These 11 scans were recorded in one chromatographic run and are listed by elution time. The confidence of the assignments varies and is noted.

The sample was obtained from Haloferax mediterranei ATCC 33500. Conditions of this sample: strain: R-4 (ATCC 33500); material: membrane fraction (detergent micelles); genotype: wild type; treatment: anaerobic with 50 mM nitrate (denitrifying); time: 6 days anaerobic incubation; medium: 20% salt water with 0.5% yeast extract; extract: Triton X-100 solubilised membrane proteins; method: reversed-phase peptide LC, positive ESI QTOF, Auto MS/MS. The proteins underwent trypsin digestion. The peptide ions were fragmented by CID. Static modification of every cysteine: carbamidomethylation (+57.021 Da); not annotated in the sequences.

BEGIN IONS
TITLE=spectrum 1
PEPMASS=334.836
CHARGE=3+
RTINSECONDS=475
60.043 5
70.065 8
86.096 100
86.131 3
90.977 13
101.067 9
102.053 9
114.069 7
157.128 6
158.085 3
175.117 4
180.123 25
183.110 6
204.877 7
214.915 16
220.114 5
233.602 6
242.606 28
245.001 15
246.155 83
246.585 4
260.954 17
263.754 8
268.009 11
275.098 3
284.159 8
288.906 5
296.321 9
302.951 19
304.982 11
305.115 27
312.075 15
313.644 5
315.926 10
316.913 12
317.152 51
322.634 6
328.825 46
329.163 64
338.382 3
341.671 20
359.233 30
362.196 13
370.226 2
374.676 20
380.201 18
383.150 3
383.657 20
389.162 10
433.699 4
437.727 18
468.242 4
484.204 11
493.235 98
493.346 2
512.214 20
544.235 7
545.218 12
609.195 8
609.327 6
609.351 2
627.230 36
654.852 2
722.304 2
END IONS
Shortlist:
#1 QDREDLAR [likely]
Measured neutral mass: 1001.486 Da
Explained peaks: 86.096 imm(L/I), 175.117 y1, 180.123 y3++, 246.155 y2, 322.634 b5++, 329.163 p-NH3+++, 359.233 y3, 437.727 y7++, 512.214 b4-NH3, 627.230 b5-NH3

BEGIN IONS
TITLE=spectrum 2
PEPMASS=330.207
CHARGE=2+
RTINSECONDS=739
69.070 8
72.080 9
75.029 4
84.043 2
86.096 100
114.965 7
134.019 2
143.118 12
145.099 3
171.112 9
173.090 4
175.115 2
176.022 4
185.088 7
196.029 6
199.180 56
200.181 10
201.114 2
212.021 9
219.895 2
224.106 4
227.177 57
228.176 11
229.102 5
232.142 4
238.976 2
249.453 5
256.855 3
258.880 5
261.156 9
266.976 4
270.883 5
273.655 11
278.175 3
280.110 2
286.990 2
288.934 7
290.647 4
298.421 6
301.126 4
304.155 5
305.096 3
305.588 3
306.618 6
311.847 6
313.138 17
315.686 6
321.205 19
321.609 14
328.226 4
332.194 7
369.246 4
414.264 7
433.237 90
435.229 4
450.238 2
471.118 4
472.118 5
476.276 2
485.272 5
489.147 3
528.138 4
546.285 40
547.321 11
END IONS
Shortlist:
#1 ILTAGGK [possible]
Measured neutral mass: 658.399 Da
Explained peaks: 86.096 imm(L/I), 199.180 a2, 227.177 b2, 261.156 y3, 321.205 p-H2O++, 328.226 b3, 332.194 y4, 433.237 y5

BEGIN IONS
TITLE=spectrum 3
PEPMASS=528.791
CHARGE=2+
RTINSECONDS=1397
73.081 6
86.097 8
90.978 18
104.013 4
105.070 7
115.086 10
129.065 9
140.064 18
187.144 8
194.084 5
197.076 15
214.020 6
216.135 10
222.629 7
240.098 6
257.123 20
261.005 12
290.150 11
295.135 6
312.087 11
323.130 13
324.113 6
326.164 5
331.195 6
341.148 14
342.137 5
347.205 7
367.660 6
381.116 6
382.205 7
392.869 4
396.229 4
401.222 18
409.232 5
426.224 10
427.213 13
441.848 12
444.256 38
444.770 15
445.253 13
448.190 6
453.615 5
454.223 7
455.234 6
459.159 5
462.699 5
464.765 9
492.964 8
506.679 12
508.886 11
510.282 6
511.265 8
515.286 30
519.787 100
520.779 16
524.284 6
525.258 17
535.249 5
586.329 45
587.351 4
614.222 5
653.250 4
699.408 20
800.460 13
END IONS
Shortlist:
#1 QQTLAAPATR [confident]
Organism: Haloferax mediterranei
Measured neutral mass: 1055.567 Da
Explained peaks: 86.097 imm(L/I), 240.098 b2-NH3, 257.123 b2, 341.148 b3-NH3, 347.205 y3, 444.256 y4, 454.223 b4-NH3, 464.765 y9++, 515.286 y5, 519.787 p-H2O++, 524.284 b5-H2O, 525.258 b5-NH3, 586.329 y6, 699.408 y7, 800.460 y8

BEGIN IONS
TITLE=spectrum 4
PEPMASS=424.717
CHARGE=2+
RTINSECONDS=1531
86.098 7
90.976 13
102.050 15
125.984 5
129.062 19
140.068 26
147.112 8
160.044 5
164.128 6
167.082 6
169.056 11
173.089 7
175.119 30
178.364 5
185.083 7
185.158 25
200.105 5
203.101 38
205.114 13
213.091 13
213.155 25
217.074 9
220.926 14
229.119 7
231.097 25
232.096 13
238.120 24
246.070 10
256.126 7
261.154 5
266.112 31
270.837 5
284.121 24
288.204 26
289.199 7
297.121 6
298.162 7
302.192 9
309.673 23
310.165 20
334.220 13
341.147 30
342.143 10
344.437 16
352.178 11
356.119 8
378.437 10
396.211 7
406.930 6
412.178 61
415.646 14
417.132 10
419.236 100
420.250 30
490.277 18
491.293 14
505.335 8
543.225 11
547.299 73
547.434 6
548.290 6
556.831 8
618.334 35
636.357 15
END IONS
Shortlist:
#1 ETAGAMLR [confident]
Organism: Haloferax mediterranei
Measured neutral mass: 847.419 Da
Explained peaks: 86.098 imm(L/I), 173.089 int TA, 175.119 y1, 203.101 a2, 213.091 b2-H2O, 231.097 b2, 284.121 b3-H2O, 288.204 y2, 309.673 y6++, 341.147 b4-H2O, 412.178 b5-H2O, 419.236 y3, 490.277 y4, 543.225 b6-H2O, 547.299 y5, 618.334 y6

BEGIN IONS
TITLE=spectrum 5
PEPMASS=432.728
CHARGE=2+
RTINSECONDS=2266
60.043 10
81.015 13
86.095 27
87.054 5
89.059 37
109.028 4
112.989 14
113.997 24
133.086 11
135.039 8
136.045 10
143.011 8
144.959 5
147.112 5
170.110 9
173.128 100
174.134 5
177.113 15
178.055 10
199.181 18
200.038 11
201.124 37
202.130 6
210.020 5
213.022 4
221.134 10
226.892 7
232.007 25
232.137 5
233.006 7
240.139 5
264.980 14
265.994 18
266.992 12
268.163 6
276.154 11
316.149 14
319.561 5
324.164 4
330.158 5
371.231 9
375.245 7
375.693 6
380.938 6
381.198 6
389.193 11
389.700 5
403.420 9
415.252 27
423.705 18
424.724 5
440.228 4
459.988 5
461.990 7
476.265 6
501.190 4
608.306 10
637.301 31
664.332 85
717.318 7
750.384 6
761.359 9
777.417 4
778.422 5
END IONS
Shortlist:
#1 SLGMSIEK [probable]
Measured neutral mass: 863.441 Da
Explained peaks: 60.043 a1, 86.095 imm(L/I), 147.112 y1, 173.128 a2, 201.124 b2, 240.139 b3-H2O, 276.154 y2, 371.231 y3-H2O, 389.193 b4, 476.265 y4, 664.332 y6, 777.417 y7

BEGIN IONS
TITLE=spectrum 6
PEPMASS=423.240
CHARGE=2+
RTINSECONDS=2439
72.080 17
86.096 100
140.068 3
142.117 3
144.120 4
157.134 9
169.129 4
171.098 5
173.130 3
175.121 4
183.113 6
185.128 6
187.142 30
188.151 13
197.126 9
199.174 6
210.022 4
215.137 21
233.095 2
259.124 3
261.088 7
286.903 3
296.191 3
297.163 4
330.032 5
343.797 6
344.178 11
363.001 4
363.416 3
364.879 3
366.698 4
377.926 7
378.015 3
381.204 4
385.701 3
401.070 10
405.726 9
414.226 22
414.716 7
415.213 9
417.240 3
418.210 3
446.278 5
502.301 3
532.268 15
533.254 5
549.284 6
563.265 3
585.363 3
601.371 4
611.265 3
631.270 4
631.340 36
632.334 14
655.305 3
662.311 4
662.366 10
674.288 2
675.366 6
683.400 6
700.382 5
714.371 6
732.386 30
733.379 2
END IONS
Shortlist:
#1 ITVDELR [likely]
#2 LTVERLD [unlikely]
Different peptides fit this precursor.
Measured neutral mass: 844.465 Da
Explained peaks (first sequence): 72.080 imm(V), 86.096 imm(L/I), 175.121 y1, 187.142 a2, 197.126 b2-H2O, 215.137 b2, 296.191 b3-H2O, 366.698 y6++, 414.226 p-H2O++, 417.240 y3, 532.268 y4, 631.340 y5, 714.371 y6-H2O, 732.386 y6

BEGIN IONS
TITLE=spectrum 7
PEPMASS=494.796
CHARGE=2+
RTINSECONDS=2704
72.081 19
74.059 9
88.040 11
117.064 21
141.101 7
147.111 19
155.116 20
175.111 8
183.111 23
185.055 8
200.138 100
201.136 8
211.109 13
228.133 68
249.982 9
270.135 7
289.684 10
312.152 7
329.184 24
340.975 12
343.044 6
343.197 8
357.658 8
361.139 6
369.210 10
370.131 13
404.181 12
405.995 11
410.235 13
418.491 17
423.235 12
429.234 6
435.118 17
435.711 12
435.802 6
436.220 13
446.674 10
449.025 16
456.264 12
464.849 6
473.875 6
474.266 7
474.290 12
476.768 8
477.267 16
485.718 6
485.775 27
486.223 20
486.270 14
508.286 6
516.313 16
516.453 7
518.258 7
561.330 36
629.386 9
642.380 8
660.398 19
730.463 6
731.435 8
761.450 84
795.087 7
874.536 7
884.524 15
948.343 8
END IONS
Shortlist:
#1 NLTVSTVVR [probable]
Organism: Haloferax mediterranei
Measured neutral mass: 987.577 Da
Explained peaks: 72.081 imm(V), 74.059 imm(T), 200.138 a2, 211.109 b2-NH3, 228.133 b2, 312.152 b3-NH3, 329.184 b3, 410.235 b4-H2O, 486.270 p-NH3++, 561.330 y5, 660.398 y6, 761.450 y7, 874.536 y8

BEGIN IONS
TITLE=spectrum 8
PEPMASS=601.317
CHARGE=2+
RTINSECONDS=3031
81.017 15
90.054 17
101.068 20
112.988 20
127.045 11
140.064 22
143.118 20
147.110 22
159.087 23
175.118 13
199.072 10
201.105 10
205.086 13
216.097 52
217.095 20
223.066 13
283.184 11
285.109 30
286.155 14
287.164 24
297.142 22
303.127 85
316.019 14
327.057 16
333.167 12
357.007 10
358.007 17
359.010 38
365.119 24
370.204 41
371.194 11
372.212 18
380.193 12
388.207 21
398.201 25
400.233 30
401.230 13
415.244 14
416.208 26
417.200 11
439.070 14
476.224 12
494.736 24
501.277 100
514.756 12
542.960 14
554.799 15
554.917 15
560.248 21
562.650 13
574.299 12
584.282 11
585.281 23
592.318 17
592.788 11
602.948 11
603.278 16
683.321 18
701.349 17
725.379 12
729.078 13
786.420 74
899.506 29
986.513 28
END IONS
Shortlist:
#1 TNSLWVTPQR [confident]
Organism: Haloferax mediterranei
Measured neutral mass: 1200.619 Da
Explained peaks: 175.118 y1, 199.072 b2-NH3, 216.097 b2, 303.127 b3, 398.201 b4-H2O, 400.233 y3, 416.208 b4, 501.277 y4, 584.282 b5-H2O, 592.318 p-H2O++, 701.349 b6, 786.420 y6, 899.506 y7

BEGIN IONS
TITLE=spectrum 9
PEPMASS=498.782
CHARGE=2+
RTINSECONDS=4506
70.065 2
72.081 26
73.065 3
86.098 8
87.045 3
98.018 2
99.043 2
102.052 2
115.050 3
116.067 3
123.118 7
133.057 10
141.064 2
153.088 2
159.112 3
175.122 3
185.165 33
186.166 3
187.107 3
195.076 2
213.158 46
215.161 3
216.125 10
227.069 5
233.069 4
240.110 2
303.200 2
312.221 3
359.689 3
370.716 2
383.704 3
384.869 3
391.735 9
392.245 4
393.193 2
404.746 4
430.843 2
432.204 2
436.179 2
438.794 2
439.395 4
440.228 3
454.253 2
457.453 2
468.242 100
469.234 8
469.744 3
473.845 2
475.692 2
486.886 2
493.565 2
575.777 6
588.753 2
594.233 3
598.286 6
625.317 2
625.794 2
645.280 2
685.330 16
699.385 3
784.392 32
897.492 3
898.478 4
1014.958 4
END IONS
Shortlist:
#1 VLVSEFFR [probable]
Organism: Haloferax mediterranei
Measured neutral mass: 995.549 Da
Explained peaks: 72.081 imm(V), 86.098 imm(L/I), 175.122 y1, 185.165 a2, 213.158 b2, 383.704 y6-H2O++, 685.330 y5, 784.392 y6, 897.492 y7

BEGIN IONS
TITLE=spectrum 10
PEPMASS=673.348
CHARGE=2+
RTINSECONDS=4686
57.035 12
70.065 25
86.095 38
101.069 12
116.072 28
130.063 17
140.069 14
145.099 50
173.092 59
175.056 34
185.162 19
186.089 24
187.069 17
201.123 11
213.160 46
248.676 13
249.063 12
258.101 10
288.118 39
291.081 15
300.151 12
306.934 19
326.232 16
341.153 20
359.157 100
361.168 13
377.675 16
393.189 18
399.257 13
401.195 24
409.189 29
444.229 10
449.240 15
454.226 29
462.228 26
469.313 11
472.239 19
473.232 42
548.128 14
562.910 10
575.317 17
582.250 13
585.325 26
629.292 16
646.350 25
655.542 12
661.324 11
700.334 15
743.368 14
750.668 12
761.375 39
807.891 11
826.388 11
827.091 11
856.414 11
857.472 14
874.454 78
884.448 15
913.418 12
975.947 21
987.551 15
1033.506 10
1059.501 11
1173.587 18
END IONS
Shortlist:
#1 TADAILDAITEGR [confident]
Organism: Haloferax mediterranei
Measured neutral mass: 1344.681 Da
Explained peaks: 86.095 imm(L/I), 145.099 a2, 173.092 b2, 187.069 int AD, 288.118 b3, 359.157 b4, 454.226 b5-H2O, 462.228 y4, 472.239 b5, 575.317 y5, 585.325 b6, 646.350 y6, 743.368 y7-H2O, 761.375 y7, 874.454 y8, 987.551 y9

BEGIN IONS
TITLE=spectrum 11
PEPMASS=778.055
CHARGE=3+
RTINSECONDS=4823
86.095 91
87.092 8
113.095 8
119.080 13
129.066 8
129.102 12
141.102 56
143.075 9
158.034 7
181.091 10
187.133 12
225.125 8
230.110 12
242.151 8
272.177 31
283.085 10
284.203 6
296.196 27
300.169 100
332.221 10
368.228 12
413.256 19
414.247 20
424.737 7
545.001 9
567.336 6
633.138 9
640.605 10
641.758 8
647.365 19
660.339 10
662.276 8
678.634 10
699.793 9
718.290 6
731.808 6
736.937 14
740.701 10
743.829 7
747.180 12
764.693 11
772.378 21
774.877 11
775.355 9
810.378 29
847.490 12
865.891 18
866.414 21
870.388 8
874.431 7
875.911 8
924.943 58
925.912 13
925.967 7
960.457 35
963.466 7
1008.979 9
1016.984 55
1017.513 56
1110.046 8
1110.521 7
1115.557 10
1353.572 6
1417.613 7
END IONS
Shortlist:
#1 LWLATQADNDEIDSLSDLKGK [confident]
Measured neutral mass: 2331.143 Da
Explained peaks: 86.095 imm(L/I), 129.102 y1-H2O, 272.177 a2, 300.169 b2, 413.256 b3, 567.336 b5-H2O, 647.365 y6, 660.339 y12++, 772.378 p-NH3+++, 774.877 y14++, 810.378 y15++, 847.490 y8, 865.891 y16-NH3++, 874.431 y16++, 924.943 y17++, 960.457 y18++, 1110.046 y20++, 1110.521 b10-H2O